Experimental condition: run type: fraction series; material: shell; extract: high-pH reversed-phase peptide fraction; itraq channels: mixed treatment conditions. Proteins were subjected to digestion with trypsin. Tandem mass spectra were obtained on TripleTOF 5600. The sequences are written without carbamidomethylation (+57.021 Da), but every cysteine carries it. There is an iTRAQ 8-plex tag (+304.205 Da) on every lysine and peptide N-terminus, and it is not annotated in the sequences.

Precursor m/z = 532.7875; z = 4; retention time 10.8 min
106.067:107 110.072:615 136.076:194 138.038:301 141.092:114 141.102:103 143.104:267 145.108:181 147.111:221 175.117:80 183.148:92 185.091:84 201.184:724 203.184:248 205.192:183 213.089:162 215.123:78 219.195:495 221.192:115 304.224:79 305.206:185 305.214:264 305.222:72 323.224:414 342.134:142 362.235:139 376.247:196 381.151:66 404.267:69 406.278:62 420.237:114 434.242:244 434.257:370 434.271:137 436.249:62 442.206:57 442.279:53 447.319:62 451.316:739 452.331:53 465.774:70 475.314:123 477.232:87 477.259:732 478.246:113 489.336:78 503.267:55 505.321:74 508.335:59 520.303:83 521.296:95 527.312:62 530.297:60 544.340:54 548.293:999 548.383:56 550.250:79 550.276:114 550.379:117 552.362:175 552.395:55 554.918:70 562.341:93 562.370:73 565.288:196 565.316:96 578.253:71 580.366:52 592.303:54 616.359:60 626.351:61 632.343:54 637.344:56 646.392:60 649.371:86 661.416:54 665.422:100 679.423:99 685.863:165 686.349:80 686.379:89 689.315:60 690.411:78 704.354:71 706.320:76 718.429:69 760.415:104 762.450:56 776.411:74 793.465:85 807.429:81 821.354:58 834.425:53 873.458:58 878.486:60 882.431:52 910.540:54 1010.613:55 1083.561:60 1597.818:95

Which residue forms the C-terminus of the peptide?
Lysine (K)

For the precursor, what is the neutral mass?
The m/z less the proton mass (1.00728), all multiplied by 4, is 2127.121 Da.

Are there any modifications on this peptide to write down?
No modifications to list.

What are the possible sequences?
GDAPLPDEVHQDVK
Confidence: almost certain, 99%

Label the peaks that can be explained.
451.32 y1
550.38 y2
665.42 y3
793.47 y4
465.77 y5++
637.34 y8++
685.86 y9++
362.24 b1
477.26 b2
548.29 b3
530.30 b3-H2O
520.30 a3
381.15 HQD internal
578.25 PDEVH internal
110.07 imm(H)
305.21 cleaved tag